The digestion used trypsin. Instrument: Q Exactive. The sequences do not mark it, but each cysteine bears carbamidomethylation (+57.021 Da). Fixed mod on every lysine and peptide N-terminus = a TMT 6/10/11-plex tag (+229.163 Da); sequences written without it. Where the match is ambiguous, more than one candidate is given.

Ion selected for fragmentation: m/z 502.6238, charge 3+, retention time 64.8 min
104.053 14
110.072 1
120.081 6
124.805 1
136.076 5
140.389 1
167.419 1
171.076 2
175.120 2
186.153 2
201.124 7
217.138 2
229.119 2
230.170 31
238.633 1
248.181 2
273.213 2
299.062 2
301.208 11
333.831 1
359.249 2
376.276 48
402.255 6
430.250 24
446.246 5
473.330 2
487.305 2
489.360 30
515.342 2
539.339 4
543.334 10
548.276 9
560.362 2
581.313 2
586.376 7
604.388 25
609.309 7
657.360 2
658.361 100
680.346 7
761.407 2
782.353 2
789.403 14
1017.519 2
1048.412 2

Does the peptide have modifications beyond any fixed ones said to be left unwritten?
None to report.

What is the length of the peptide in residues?
9 residues.

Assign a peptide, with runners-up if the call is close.
AEIDMLDIK
Estimated confidence: 99%

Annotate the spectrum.
imm(M) 104.053 | ID-CO internal 201.124 | ID internal 229.119 | whole tag 230.170 | a1 273.213 | b1 301.208 | y1-NH3 359.249 | y1 376.276 | a2 402.255 | b2 430.250 | y2 489.360 | a3 515.342 | b3 543.334 | y3-H2O 586.376 | y3 604.388 | b4 658.361 | a5 761.407 | b5 789.403 | b7 1017.519

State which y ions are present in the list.
y1, y2 and y3.

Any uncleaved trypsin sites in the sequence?
The peptide contains none.